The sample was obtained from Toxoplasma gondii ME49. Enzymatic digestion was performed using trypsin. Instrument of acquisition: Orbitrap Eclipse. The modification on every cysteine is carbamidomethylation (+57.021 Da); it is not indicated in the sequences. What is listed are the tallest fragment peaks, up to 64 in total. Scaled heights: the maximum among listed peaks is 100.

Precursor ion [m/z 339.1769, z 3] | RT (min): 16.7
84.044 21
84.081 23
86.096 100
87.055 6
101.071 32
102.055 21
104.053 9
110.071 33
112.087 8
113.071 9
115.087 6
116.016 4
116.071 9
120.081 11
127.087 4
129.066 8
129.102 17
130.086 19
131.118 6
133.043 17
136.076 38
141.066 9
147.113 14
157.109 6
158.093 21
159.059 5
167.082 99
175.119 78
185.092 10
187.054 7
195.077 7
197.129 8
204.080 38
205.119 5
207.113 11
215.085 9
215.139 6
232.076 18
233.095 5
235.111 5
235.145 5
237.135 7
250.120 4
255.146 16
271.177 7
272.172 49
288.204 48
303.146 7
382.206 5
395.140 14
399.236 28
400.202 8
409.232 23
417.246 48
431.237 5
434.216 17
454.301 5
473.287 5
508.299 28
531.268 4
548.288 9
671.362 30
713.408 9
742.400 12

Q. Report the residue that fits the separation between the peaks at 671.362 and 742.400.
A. Spacing 71.038 -> alanine (A), residue mass 71.037.

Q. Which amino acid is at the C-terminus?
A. R = arginine.

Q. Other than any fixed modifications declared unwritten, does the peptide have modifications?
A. Negative.

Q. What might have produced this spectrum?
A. {"ICAYVHPR": "99%"}

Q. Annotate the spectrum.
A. 86.096 is imm. L/I | 110.071 is imm. H | 112.087 is imm. R-17 | 133.043 is imm. C(cam) | 136.076 is imm. Y | 157.109 is y1-18 | 158.093 is y1-17 | 175.119 is y1 | 205.119 is y3^2+ | 255.146 is y2-17 | 272.172 is y2 | 395.140 is internal CAY | 409.232 is y3 | 508.299 is y4 | 671.362 is y5 | 742.400 is y6

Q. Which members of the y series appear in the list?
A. y1, y2, y3, y4, y5 and y6.

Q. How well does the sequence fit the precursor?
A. Using the theoretical m/z of 339.1762, one obtains an error of +1.9 ppm.

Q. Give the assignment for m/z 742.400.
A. What appears at m/z 742.400 is y6, namely the last 6 residues (AYVHPR), charge 1+.